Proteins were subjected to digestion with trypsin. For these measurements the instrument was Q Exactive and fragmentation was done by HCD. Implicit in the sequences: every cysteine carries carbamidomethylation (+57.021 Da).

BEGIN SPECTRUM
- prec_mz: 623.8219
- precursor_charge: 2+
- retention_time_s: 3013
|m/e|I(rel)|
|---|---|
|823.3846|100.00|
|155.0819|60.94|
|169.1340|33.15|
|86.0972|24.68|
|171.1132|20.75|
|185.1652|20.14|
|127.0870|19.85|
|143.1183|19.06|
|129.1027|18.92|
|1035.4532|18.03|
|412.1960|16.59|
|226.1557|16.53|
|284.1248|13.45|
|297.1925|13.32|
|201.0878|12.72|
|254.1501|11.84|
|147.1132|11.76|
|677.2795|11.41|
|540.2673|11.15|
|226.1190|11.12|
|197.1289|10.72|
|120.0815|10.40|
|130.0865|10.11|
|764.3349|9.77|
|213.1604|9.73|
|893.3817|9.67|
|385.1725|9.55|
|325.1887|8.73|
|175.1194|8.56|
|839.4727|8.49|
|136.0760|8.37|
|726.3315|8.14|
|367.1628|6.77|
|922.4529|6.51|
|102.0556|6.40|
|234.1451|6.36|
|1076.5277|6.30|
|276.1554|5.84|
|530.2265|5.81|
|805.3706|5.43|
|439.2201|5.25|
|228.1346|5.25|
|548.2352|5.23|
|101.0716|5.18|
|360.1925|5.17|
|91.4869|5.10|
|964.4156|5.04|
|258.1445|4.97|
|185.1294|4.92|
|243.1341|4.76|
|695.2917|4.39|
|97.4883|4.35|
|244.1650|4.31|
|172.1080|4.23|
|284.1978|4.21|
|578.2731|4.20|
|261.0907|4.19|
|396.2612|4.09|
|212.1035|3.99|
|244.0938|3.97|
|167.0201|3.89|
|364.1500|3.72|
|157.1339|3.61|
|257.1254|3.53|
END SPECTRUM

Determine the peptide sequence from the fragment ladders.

Given a precursor m/z of 623.8219 and a charge of 2+, the neutral mass equals 1245.629 Da.

y series, read from the C-terminus, beginning at water plus a proton (19.018):
y1 147.1132: +128.0954 = K
y2 276.1554: +129.0422 = E
y3 439.2201: +163.0647 = Y
y4 540.2673: +101.0472 = T
y(n) 726.3315: +186.0642 = perhaps W, or A + D, or E + G (order unknown)
y(n) 823.3846: +97.0531 = P
y(n) 922.4529: +99.0683 = V
y(n) 1076.5277: +154.0748 = perhaps G + P (order unknown)
From the final y ion to the full peptide (MH+): 170.11 = perhaps A + V, or G + L/I (order unknown)

Reading from the N-terminal end, the b series starts at a proton (1.007):
b2 171.1132: +170.1059 = perhaps A + V, or G + L/I (order unknown)
b3 228.1346: +57.0214 = G
b4 325.1887: +97.0541 = P

That gives <170.1059>GPVP<186.0642>TYEK; these steps do not settle the rest.

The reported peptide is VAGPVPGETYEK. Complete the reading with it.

170.1059 Da is VA, whose residues add up to 170.106.
186.0642 Da is GE, whose residues add up to 186.064.
The peptide's calculated mass is 1245.624 Da.

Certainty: 99%
Annotation: {"823.3846": "y7", "171.1132": "b2", "143.1183": "a2", "129.1027": "y1-H2O", "412.1960": "y7++", "284.1248": "int PGE", "297.1925": "a4", "254.1501": "int GPV", "147.1132": "y1", "677.2795": "int PGETYE", "540.2673": "y4", "226.1190": "int AGP", "130.0865": "y1-NH3", "385.1725": "int PGET", "325.1887": "b4", "136.0760": "immonium Y", "726.3315": "y6", "922.4529": "y8", "102.0556": "immonium E", "1076.5277": "y10", "276.1554": "y2", "805.3706": "y7-H2O", "439.2201": "y3", "228.1346": "b3", "548.2352": "int PGETY", "258.1445": "y2-H2O"}